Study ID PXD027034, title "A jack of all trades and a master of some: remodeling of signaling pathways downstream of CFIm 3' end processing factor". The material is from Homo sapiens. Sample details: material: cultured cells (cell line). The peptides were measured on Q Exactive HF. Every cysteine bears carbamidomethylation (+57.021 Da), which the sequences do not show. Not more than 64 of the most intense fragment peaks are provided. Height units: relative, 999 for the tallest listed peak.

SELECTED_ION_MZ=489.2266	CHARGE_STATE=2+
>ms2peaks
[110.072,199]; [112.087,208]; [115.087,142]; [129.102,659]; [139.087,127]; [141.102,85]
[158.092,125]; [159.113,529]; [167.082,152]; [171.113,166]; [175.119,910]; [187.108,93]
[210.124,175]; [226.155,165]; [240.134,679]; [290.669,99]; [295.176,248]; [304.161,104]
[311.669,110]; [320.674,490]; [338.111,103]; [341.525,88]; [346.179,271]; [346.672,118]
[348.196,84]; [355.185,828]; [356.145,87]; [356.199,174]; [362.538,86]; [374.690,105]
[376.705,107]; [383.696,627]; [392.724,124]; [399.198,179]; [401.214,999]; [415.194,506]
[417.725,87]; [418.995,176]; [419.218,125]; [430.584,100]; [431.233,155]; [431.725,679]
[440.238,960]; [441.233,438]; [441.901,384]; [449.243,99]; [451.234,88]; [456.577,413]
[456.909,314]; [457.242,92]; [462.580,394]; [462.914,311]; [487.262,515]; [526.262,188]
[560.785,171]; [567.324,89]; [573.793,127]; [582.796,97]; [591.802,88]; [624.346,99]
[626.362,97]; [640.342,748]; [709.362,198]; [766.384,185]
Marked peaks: no assignments
Best hit: no confident match